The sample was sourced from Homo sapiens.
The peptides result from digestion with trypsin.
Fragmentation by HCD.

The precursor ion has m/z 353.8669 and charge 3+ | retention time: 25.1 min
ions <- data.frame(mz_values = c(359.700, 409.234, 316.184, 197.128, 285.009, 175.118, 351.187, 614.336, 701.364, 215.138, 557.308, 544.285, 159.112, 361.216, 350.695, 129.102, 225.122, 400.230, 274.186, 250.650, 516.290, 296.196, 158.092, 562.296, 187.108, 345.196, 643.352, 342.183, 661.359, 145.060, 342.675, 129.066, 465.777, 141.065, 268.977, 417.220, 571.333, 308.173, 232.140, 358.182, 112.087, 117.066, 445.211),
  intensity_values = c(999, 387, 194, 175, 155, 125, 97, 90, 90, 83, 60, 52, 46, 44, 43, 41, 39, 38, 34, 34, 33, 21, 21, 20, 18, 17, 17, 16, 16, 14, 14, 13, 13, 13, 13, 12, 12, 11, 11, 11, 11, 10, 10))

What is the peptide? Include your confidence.
  ELVSGGRSVR, almost certain, 99%

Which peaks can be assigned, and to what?
112.087,imm. R-NH3
117.066,int. SG-CO
145.060,int. SG
158.092,y1-NH3+
159.112,int. VS-CO
175.118,y1+
187.108,int. VS
215.138,a2+
225.122,b2-H2O+
250.650,y4-NH3++
274.186,y2+
316.184,y6++
350.695,y7-H2O++
351.187,y7-NH3++
358.182,int. SGGR
359.700,y7++
361.216,y3+
400.230,y8-H2O++
409.234,y8++
465.777,y9++
557.308,y5-NH3+
614.336,y6-NH3+
701.364,y7-NH3+

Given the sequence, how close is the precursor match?
By calculation the m/z is 353.8684, which means an error of -4.1 ppm.

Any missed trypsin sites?
The number of missed sites is 1: after R7.

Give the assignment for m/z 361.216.
For m/z 361.216, the assignment is y3+: the last 3 residues (SVR), charge 1+.

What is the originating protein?
DNA replication licensing factor MCM7 (MCM7, P33993), residues 667 to 676.